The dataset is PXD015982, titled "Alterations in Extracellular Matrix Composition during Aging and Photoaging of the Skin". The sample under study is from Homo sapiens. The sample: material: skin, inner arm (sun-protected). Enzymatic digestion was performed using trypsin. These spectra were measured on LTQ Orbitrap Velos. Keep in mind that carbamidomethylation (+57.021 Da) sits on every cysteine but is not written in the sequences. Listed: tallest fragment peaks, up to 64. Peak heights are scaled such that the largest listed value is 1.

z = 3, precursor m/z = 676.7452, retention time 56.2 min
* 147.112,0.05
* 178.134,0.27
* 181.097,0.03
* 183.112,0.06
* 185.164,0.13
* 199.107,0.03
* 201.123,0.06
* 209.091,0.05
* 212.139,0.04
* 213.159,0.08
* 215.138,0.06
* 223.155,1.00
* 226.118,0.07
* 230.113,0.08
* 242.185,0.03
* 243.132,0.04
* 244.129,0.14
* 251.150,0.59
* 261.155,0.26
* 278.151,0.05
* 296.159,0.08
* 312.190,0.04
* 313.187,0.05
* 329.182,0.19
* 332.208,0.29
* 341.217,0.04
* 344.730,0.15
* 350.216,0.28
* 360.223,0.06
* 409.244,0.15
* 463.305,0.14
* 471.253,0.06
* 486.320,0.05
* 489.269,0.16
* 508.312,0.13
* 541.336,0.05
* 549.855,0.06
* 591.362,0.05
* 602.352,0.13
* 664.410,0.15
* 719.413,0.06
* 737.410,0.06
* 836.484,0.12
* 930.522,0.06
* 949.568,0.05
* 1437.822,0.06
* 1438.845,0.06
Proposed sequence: HIVLKPPTIVTQVIEVNK - confident
Mass error: -0.3 ppm
Matched intensity: 85%
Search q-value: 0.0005
Source protein: Collagen alpha-3(VI) chain (COL6A3, P12111)
Observed mass: 2027.214 Da
Explained peaks:
147.11	y1
181.10	int(PT-H2O)
183.11	int(VT-H2O)
185.16	int(IV-CO)
199.11	int(PT)
201.12	int(VT)
213.16	int(IV)
215.14	int(TI)
223.16	a2
230.11	int(TQ)
242.19	int(LK)
243.13	int(IE)
244.13	y2-NH3
251.15	b2
261.16	y2
278.15	int(PPT-H2O)
296.16	int(PPT)
312.19	int(PTI)
329.18	int(VTQ)
332.21	b3-H2O
341.22	int(QVI)
344.73	b6^2
350.22	b3
360.22	y3
409.24	int(PPTI)
463.31	b4
471.25	y4-H2O
489.27	y4
508.31	int(PPTIV)
541.34	b10-NH3^2
549.86	b10^2
602.35	y5
664.41	b12^2
719.41	y13^2
930.52	y8
1437.82	y13